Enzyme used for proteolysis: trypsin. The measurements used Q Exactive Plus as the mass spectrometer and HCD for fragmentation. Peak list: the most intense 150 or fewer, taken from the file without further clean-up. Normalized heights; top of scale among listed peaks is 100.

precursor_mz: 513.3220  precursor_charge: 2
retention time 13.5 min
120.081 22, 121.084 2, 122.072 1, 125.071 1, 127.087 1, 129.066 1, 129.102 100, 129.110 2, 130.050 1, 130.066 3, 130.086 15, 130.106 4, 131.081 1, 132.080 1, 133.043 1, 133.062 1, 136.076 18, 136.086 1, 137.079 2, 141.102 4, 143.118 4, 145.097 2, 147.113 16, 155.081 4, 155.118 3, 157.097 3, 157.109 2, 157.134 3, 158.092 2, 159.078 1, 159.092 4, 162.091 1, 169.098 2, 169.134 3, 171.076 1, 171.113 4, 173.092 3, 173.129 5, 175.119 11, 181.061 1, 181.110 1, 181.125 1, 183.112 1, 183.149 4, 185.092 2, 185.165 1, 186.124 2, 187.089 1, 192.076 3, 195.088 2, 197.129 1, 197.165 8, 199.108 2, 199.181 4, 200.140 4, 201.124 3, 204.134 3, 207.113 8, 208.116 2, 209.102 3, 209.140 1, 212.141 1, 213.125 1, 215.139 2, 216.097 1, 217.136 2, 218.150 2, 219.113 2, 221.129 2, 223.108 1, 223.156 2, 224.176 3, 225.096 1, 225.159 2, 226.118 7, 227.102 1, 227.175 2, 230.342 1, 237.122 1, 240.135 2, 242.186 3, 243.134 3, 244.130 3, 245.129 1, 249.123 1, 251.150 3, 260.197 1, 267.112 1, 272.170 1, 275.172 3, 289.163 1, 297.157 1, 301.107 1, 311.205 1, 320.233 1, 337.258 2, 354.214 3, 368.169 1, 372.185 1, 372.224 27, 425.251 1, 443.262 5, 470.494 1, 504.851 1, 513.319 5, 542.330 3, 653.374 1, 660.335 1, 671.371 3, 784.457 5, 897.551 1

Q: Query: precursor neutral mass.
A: 1024.629 Da, found by subtracting 1.00728 from the m/z and multiplying the difference by 2.

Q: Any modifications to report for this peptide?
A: None to report.

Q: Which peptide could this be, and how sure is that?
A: KLIEVAPGAK, 99%

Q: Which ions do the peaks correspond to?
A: [(147.113, "y1+"), (218.150, "y2+"), (275.172, "y3+"), (372.224, "y4+"), (443.262, "y5+"), (542.330, "y6+"), (671.371, "y7+"), (784.457, "y8+"), (242.186, "b2+"), (129.102, "y1-H2O+"), (130.086, "y1-NH3+"), (200.140, "y2-H2O+"), (201.124, "y2-NH3+"), (354.214, "y4-H2O+"), (224.176, "b2-H2O+"), (225.159, "b2-NH3+"), (337.258, "b3-H2O+"), (513.319, "p++"), (226.118, "internal APG"), (297.157, "internal APGA")]

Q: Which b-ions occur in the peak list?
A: b2.

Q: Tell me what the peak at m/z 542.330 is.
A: The peak at m/z 542.330 comes from y6+, that is, the last 6 residues (VAPGAK), charge 1+.

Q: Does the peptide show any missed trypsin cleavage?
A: Uncut after K1; total 1.